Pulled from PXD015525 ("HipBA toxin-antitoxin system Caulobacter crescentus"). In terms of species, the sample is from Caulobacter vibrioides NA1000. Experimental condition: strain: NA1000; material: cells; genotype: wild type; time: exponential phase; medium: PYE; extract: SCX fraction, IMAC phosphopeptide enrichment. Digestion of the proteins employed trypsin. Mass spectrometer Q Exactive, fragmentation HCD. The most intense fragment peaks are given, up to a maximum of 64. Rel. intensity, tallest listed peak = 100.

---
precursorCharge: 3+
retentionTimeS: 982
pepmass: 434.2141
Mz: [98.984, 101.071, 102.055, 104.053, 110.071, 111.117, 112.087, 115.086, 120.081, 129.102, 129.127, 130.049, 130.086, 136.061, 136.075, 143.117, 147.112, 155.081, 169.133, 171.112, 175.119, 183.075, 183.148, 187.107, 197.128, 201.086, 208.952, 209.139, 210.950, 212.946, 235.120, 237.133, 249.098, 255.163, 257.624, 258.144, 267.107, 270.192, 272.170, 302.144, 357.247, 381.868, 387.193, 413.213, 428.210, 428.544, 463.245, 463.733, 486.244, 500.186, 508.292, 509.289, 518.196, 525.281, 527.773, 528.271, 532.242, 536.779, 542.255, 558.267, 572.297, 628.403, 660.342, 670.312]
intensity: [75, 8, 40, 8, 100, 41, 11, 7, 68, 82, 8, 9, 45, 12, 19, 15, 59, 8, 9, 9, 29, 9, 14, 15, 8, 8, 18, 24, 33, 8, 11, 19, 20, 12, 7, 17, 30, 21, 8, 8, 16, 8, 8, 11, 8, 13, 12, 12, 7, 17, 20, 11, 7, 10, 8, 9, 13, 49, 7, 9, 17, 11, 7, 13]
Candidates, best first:
#1 [Formyl]-EAFRVGAEHEK | 80%
Neutral mass: 1299.620 Da
Peak annotations:
imm E 102.055
imm H 110.071
imm R-NH3 112.087
imm F 120.081
y1-H2O 129.102
a1 130.049
y1-NH3 130.086
y1 147.112
a2 201.086
b4-H2O^2 257.624
y2-H2O 258.144
y10^3 381.868
y3 413.213
precursor-H2O^3 428.210
precursor-H2O^3 13C 428.544
y8^2 463.245
y9-H2O^2 527.773
y9-H2O^2 13C 528.271
y9^2 536.779
y4 542.255
y10^2 572.297
y6 670.312